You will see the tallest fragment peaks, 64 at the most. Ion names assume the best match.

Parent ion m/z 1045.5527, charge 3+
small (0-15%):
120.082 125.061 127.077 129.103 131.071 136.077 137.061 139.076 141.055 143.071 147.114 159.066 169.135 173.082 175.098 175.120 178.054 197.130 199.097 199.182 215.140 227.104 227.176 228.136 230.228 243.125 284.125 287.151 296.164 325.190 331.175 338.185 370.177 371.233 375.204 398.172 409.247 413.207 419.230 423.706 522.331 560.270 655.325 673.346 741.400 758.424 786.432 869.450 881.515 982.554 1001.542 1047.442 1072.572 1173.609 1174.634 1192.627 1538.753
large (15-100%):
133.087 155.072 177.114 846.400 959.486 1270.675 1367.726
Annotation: 175.120 (y1), 846.400 (y7), 423.706 (y7++), 959.486 (y8), 1072.572 (y9), 1173.609 (y10), 1270.675 (y11), 1367.726 (y12), 227.176 (b2), 786.432 (b7), 982.554 (b9-H2O), 199.182 (a2), 197.130 (int(LT-H2O)), 215.140 (int(LT)), 227.104 (int(PE)), 284.125 (int(PEG)), 296.164 (int(PPT)), 371.233 (int(TLGV)), 398.172 (int(PEGN)), 409.247 (int(PPTL)), 522.331 (int(PPTLL))
Candidates, best first:
- LLTDTLELTLGVTPEGNPPTLLPSQETER - 85%
Modifications: none
Chemical formula: C137H228N34O49
Calculated monoisotopic mass: 3133.6394 Da
Share of listed intensity explained: 47%
Source protein: Isoform 4 of Chaperone Ric-8A (RIC8A, Q9NPQ8-4)
Position in protein: 191-219
Observed mass: 3133.636 Da

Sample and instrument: The sample originates from Homo sapiens. Sample details: strain: Jurkat clone E6-1; material: cells; medium: RPMI-1640 with 10% FBS. Protease: trypsin. The experiment used Q Exactive as its mass spectrometer. Note that fragments of known charge are reported as if singly charged.